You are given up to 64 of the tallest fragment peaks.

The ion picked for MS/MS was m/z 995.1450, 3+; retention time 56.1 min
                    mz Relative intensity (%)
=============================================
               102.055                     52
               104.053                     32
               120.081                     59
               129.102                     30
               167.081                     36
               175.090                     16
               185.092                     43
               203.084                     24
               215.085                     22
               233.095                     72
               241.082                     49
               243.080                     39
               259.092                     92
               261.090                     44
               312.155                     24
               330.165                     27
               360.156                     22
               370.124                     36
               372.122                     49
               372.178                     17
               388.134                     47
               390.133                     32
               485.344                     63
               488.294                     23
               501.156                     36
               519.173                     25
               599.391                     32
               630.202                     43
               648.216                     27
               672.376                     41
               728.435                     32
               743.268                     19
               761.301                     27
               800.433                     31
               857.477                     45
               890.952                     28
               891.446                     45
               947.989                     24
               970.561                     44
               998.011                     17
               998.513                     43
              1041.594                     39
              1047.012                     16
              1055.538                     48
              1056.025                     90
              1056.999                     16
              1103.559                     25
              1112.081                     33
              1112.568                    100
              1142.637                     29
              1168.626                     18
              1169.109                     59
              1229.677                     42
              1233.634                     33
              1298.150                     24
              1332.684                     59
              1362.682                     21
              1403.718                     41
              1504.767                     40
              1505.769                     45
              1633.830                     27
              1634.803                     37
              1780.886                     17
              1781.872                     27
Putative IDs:
1) EMEEELLDTLFETACSTALEENPKLK	99%
Molecular formula: C128H207N29O48S2 | Calculated mass: 2982.4090 Da | Share of listed intensity explained: 69% | Protein: Trigger factor (tig, B2UQZ3) | Precursor neutral mass: 2982.413 Da | Order taken from the database: E1-M2, T9-L10, P23-K26
Annotated peaks: 102.055 a1; 104.053 imm. M; 120.081 imm. F; 129.102 y1-H2O; 233.095 a2; 241.082 internal EE-H2O; 243.080 b2-H2O; 259.092 internal EE; 261.090 b2; 312.155 internal LDT-H2O; 330.165 internal LDT; 370.124 internal EEE-H2O; 372.122 b3-H2O; 372.178 internal EEL; 388.134 internal EEE; 390.133 b3; 485.344 y4; 501.156 b4-H2O; 519.173 b4; 599.391 y5; 630.202 b5-H2O; 648.216 b5; 728.435 y6; 761.301 b6; 857.477 y7; 890.952 y16++; 891.446 y16++ isotope; 970.561 y8; 998.011 y18++; 1041.594 y9; 1047.012 y19-NH3++; 1055.538 y19++; 1103.559 y20-NH3++; 1112.081 y20++; 1142.637 y10; 1168.626 y21++; 1229.677 y11; 1332.684 y12; 1403.718 y13; 1504.767 y14; 1505.769 y14 isotope; 1633.830 y15; 1780.886 y16

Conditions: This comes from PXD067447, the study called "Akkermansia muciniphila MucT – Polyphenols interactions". The sample derives from Akkermansia muciniphila ATCC BAA-835. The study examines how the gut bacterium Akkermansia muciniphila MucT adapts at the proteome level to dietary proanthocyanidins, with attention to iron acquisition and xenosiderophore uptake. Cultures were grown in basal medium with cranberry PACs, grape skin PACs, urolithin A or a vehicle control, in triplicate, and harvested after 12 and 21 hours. Sample conditions: strain: MucT (ATCC BAA-835); material: cells; medium: basal medium; treatment: vehicle control; time: 12 h. Cleavage enzyme: trypsin. Data were collected with HCD fragmentation on Orbitrap Exploris 480.